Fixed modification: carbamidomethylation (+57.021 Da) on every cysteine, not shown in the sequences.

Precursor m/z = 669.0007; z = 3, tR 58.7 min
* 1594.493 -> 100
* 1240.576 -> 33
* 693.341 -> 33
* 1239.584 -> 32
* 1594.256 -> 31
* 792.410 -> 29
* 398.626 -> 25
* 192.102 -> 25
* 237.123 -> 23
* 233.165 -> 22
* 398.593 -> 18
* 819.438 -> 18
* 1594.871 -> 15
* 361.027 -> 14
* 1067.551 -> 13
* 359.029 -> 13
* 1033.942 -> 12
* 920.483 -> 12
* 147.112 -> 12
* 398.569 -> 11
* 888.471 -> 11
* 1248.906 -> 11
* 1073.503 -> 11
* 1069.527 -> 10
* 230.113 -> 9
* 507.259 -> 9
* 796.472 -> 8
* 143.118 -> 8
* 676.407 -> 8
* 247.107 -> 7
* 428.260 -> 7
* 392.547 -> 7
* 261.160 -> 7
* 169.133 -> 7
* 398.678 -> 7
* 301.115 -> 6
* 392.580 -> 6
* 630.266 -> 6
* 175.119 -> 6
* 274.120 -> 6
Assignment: KQDEEINDLTAQLCSIK, good
Mods: only the fixed ones | Formula: C83H141N23O32S | Cleavages seen: 5 of 16 | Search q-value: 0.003 | Precursor neutral mass: 2003.980 Da
Explained peaks: 147.112 (y1), 507.259 (y4), 630.266 (b5), 819.438 (y7), 920.483 (y8), 1239.584 (b11-H2O), 1240.576 (b11-NH3)

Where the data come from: The sample comes from Schistosoma mansoni. Protein cleavage by trypsin. Measurements were performed with Q Exactive HF as the instrument.